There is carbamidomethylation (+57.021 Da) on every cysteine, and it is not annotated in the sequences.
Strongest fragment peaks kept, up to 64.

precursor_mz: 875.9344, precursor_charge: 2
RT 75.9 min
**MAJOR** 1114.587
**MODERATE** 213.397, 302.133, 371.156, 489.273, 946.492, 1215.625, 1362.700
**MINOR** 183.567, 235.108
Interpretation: SDVSFTPAGATLDQVSR
Match confidence: fairly confident, 90%
Modified residues: none
Explained intensity: 94%
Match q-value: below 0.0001
Measured neutral mass: 1749.854 Da
Order not fixed by the main ion series: S1-V3, P7-A8, G9-D13, Q14-R17
Fragment annotation: 489.273 y4 | 946.492 y9 | 1114.587 y11 | 1215.625 y12 | 1362.700 y13 | 302.133 b3 | 371.156 b4-H2O | 235.108 int. SF

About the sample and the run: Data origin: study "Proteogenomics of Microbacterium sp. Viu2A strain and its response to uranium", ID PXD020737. Origin (species): Microbacterium sp. Sample conditions: strain: Viu2A. The protease used was trypsin. MS instrument: Q Exactive HF.